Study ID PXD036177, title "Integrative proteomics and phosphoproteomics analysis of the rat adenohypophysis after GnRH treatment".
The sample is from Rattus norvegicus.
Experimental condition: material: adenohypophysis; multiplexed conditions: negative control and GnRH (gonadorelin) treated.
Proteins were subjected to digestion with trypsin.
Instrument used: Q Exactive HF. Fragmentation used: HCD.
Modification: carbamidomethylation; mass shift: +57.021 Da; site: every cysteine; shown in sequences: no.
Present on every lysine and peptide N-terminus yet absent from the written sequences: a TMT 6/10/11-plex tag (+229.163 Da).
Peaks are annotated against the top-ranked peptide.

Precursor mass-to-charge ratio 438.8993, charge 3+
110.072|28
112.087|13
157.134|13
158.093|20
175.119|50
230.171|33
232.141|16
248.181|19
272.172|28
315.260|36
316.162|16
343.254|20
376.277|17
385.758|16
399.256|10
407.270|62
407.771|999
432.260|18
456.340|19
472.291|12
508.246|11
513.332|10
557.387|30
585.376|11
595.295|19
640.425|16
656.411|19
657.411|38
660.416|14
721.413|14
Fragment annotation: 110.072 imm. H, 112.087 imm. R-NH3, 158.093 y_1-NH3, 175.119 y_1, 230.171 tag ion, 272.172 y_2, 508.246 b_2, 595.295 y_5
Peptide: M[+15.9949]MVLGHEPR (prob. 25%) / MM[+15.9949]VLGHEPR (prob. 25%)
The doubt is over which residue is modified.